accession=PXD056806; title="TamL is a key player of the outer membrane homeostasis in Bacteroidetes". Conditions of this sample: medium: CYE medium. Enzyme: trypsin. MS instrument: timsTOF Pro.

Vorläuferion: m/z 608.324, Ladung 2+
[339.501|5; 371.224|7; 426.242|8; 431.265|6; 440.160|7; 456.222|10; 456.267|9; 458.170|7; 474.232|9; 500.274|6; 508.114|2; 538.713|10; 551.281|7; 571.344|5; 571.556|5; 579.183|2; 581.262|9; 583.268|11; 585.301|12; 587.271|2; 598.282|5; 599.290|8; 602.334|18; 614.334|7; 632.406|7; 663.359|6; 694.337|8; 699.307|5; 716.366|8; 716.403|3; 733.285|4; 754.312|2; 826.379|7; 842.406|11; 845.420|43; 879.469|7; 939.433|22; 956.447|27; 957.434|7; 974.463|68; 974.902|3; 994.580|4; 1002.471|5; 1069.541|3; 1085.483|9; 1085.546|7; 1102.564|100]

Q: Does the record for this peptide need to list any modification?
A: The answer is no.

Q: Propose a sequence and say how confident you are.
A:
  LKEENPMNIK (firm)

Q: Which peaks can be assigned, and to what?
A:
- 371.224: b3
- 500.274: b4
- 585.301: y5-NH3
- 602.334: y5
- 694.337: b6-NH3
- 716.366: y6
- 842.406: b7
- 845.420: y7
- 939.433: b8-NH3
- 956.447: b8
- 957.434: y8-NH3
- 974.463: y8
- 1069.541: b9
- 1085.546: y9-NH3
- 1102.564: y9

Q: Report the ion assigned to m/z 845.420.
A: The peak at m/z 845.420 belongs to y7, i.e. the last 7 residues (ENPMNIK), charge 1+.